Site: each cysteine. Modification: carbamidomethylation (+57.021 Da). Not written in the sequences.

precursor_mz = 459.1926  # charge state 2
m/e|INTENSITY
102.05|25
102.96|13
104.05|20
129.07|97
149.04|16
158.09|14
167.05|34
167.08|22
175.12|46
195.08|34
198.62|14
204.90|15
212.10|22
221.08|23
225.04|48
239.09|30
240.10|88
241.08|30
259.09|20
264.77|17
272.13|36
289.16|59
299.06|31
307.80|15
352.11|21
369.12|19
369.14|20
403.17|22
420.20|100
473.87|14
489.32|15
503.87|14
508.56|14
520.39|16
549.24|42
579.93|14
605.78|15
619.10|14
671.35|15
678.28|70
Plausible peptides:
* [Gln->pyro-Glu]-QQEEMNR, 0.99
Modifications: cyclisation to pyroglutamate on the N-terminus; Calculated mass: 916.3709 Da; Precursor mass error: -0.3 ppm; Share of listed intensity explained: 53%; Cleavages seen: 5 of 6; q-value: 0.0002; Protein: BMA-MYO-3 (Bma-myo-3, A0A1P6BIP7); Location: 1012-1018; Organism: Brugia malayi; Observed mass: 916.371 Da
Identified fragments: y3 420.20, b2 240.10, y5 678.28, y2 289.16, y1 175.12, y4 549.24, y2-NH3 272.13, EE-H2O internal 241.08, immonium E 102.05, y3-NH3 403.17, a2 212.10, b3-NH3 352.11, EE internal 259.09, immonium M 104.05, b3 369.14, y1-NH3 158.09

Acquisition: This sample is of Brugia malayi origin. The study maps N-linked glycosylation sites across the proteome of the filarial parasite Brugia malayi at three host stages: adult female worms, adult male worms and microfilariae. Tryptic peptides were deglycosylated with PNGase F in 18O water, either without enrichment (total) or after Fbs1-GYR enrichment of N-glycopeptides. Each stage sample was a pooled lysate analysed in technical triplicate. Conditions of this sample: material: whole worms; time: adult male; treatment: PNGase F deglycosylation in 18O water; extract: total tryptic peptides (no enrichment). Proteins were subjected to digestion with trypsin. Note that the instrument was Q Exactive.